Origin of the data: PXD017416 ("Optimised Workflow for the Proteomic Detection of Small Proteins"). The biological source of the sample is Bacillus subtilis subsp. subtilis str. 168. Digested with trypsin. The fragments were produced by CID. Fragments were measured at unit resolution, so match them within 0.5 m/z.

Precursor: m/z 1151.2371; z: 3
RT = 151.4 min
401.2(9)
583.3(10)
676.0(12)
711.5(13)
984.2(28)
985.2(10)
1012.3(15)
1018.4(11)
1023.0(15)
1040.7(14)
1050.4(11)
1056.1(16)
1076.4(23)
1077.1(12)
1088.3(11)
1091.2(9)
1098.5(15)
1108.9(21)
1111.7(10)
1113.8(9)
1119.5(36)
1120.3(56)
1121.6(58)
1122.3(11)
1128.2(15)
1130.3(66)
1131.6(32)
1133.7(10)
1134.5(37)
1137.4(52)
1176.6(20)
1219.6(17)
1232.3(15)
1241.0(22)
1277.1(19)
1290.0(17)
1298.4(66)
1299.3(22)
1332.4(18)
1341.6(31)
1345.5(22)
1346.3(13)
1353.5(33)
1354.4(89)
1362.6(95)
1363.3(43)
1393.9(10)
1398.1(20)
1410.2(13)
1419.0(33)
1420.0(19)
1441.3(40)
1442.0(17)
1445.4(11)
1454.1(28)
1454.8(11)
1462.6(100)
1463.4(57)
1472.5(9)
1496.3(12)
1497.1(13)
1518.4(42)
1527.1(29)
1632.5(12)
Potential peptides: no peptide assigned